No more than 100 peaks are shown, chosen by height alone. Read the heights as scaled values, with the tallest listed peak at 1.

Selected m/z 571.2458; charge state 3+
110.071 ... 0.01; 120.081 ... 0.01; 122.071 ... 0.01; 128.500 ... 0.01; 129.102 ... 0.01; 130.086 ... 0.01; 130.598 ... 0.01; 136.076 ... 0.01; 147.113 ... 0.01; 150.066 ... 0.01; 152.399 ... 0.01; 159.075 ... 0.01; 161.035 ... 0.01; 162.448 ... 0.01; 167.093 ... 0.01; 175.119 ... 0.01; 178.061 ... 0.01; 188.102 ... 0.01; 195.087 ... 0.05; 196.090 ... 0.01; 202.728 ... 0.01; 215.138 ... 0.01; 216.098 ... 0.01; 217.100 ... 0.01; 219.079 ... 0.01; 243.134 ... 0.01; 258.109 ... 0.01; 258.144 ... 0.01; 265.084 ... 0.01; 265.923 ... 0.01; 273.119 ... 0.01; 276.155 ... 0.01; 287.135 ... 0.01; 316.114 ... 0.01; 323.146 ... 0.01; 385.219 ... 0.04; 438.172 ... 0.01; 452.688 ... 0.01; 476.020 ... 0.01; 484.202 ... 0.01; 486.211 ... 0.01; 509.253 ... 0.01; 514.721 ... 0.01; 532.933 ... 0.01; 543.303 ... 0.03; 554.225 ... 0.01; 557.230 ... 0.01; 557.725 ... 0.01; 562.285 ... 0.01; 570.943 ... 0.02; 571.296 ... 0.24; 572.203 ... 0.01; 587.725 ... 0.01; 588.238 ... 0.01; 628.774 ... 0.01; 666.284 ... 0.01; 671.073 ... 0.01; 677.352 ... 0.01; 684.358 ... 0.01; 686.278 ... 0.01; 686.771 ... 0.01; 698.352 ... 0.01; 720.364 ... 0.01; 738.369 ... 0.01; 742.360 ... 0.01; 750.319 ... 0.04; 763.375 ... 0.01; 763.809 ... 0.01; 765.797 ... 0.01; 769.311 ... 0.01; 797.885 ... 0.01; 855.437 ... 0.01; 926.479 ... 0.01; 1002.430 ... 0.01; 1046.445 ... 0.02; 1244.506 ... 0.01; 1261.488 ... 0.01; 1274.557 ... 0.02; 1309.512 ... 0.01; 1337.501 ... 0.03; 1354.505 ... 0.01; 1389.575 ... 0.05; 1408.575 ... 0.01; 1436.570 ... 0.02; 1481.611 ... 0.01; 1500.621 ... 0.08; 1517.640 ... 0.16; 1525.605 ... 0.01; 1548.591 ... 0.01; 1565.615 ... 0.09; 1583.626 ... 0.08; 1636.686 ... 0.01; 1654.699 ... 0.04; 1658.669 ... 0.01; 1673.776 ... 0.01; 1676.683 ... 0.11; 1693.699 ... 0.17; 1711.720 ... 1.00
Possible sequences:
1. GHQDVEAAQAEYVEK and a calcium ion in place of two protons (+37.947 Da), position not fixed by the fragments (confidence 0.90)
Source protein: Propionyl-CoA carboxylase beta chain, mitochondrial (Pccb, Q99MN9); Taxon: Mus musculus; Observed mass: 1710.716 Da
Peak labels:
110.071  imm. H
129.102  y1-H2O
130.086  y1-NH3
136.076  imm. Y
147.113  y1
167.093  a2
195.087  b2
196.090  b2 iso1
258.144  y2-H2O
276.155  y2
323.146  b3
438.172  b4
452.688  y7++
514.721  y9-H2O++
587.725  b11++
628.774  y11-H2O++
666.284  b6
750.319  y13-H2O++
1046.445  y9
1274.557  y11
1309.512  a12
1337.501  b12
1389.575  y12
1408.575  a13
1436.570  b13
1500.621  y13-NH3
1517.640  y13
1548.591  b14-NH3
1565.615  b14
1636.686  y14-H2O
1654.699  y14
1711.720  p

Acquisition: Organism: Mus musculus. Sample conditions: material: CD4+ effector T cells; extract: Strep-Tactin affinity purification of PD-1 complexes. Proteolysis: trypsin. Instrument for these spectra: Orbitrap Fusion Lumos. Multiply charged fragments may be listed at their singly charged m/z, since the data were charge-deconvoluted.